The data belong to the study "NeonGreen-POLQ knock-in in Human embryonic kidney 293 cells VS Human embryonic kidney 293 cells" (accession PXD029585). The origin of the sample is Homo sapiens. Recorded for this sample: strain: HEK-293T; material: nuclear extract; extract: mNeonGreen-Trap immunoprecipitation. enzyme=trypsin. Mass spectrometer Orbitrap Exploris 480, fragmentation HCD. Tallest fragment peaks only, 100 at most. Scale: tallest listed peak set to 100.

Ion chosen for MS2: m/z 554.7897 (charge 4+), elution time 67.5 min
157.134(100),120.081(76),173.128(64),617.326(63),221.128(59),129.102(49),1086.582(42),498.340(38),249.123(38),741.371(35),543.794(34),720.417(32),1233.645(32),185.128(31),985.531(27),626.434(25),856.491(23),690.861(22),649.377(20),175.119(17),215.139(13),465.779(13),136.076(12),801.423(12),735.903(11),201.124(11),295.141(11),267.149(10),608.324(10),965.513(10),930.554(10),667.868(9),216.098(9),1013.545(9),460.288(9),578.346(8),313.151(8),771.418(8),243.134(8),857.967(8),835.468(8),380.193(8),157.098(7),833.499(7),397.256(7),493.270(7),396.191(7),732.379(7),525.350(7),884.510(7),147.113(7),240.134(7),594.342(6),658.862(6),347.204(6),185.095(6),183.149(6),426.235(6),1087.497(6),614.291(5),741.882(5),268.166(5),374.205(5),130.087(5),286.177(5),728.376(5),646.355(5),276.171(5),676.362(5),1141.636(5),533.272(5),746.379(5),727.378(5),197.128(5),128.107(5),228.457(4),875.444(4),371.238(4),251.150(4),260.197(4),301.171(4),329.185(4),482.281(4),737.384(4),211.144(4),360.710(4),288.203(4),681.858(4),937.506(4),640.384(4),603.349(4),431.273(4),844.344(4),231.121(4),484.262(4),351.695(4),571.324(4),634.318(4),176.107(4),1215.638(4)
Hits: {"TVLEHYALEDDPLAAFKQR": "99%"}
Molecular formula: C100H154N26O31
Monoisotopic mass: 2215.1273 Da
Precursor error: +1.1 ppm
Explained intensity: 22%
Organism: Homo sapiens
Observed mass: 2215.130 Da
Peaks accounted for: y1 +R (175.119) | y3 +KQ (431.273) | y4 +F (578.346) | y5 +A (649.377) | y6 +A (720.417) | y6^2 (360.710) | y7 +L (833.499) | y8 +P (930.554) | y8^2 (465.779) | y13^2 (737.384) | b2 +TV (201.124) | y13-18^2 (728.376) | a2 (173.128) | internal LEH (380.193) | Imm-F (120.081) | Imm-Y (136.076)